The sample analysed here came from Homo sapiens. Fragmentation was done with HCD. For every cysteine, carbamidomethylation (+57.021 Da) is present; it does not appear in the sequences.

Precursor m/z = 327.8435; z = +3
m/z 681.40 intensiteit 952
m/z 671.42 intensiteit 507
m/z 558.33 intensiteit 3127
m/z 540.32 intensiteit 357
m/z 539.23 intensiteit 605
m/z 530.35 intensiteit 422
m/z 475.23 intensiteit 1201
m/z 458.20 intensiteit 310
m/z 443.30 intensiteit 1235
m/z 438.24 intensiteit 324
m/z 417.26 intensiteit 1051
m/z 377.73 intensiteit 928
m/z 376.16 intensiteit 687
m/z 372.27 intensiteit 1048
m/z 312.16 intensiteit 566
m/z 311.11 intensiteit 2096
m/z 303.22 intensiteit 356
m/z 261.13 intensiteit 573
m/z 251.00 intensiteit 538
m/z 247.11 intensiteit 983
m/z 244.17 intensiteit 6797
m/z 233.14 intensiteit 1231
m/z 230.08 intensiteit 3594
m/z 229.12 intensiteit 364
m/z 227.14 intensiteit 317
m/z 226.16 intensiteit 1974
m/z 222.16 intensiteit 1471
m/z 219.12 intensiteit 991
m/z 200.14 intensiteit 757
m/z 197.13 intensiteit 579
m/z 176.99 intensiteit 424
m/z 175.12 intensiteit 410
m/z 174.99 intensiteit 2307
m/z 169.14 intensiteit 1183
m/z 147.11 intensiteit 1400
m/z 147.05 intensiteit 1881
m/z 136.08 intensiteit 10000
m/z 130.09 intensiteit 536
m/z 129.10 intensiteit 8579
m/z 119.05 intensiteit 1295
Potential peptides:
1. YM[Oxidation]LDAKPK, 0.99
Modified residues: oxidation on M2; Elemental formula: C44H72N10O13S; Monoisotopic mass: 980.5001 Da; Precursor mass error: +8.7 ppm; Bonds covered: 6 of 7; Organism: Homo sapiens; Observed mass: 980.509 Da; Order not shown by the fragments: Y1-M2
Peak labels: 136.08 is immonium Y, 129.10 is y1-18, 244.17 is y2, 558.33 is y5, 311.11 is b2, 226.16 is y2-18, 222.16 is y4^2, 147.11 is y1, 443.30 is y4, 233.14 is internal M[Oxidation]L-28, 475.23 is b4-64, 372.27 is y3, 247.11 is b2-64, 200.14 is internal AK, 376.16 is internal M[Oxidation]LD, 539.23 is b4, 261.13 is internal M[Oxidation]L, 130.09 is y1-17, 671.42 is y6, 229.12 is internal LD, 540.32 is y5-18, 227.14 is y2-17